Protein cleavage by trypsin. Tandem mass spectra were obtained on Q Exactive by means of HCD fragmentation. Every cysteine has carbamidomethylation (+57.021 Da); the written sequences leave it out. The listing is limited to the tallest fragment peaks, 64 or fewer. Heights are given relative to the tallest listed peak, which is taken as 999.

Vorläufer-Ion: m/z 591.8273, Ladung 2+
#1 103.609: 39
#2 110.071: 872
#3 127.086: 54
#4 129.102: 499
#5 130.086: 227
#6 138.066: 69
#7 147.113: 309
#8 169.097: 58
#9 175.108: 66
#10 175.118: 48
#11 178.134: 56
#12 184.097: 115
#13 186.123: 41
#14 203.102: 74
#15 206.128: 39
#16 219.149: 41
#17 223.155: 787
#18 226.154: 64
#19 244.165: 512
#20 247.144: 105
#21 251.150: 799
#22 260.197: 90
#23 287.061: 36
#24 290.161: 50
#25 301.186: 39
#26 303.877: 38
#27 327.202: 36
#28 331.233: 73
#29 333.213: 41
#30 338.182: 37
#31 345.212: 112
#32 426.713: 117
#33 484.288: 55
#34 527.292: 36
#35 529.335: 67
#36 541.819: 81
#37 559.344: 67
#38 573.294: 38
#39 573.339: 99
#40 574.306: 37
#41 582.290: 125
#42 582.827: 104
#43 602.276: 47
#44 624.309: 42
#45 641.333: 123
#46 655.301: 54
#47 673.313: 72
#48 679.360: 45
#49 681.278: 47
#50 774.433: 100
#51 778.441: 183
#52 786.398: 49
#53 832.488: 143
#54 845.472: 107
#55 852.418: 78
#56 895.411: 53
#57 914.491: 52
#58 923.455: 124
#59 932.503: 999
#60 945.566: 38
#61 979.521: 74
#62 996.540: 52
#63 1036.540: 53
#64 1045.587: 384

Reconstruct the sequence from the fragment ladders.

With m/z 591.8273 and charge 2+, the precursor has a neutral mass of 1181.640 Da.

The y ladder begins at 19.018 (water plus a proton) and is read from the C-terminus:
y1 147.113: +128.095 = K
y2 260.197: +113.084 = L/I
y3 331.233: +71.036 = A
y 559.344: +228.111 = tentatively D + L/I, or E + V, or M + P, order unknown
y 774.433: +215.089 = tentatively N + T, or Q + S, order unknown
y 845.472: +71.039 = A
y 932.503: +87.031 = S
y 1045.587: +113.084 = L/I
Difference between MH+ and the last y ion: 137.06 = H

From a start of one proton (1.007), the b ions read from the N-terminal end:
b2 251.150: +250.143 = tentatively H + L/I, order unknown
b3 338.182: +87.032 = S
b 624.309: +286.127 = a stretch that the mass alone does not identify
b 852.418: +228.109 = tentatively D + L/I, or E + V, or M + P, order unknown
b 923.455: +71.037 = A
b 1036.540: +113.085 = L/I
From the last b ion up to MH+ less water: 128.10 = K

What the steps support is HLSA<215.089><228.109>ALK; they leave the rest open. Any L could be I.

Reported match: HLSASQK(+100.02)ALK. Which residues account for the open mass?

SQ weighs 215.091, for the gap of 215.089.
K(+100.02) weighs 228.111, for the gap of 228.109.
Its calculated mass is 1181.640 Da, and the precursor gives 1181.640.

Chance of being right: 90%
Ions assigned: 932.503 (y8) | 110.071 (Imm-H) | 251.150 (b2) | 223.155 (a2) | 129.102 (y1-H2O) | 1045.587 (y9) | 147.113 (y1) | 130.086 (y1-NH3) | 923.455 (b8) | 426.713 (b7++) | 845.472 (y7) | 582.827 (parent-H2O++) | 774.433 (y6) | 260.197 (y2) | 852.418 (b7) | 331.233 (y3) | 559.344 (y4) | 1036.540 (b9) | 914.491 (y8-H2O) | 624.309 (b6) | 338.182 (b3)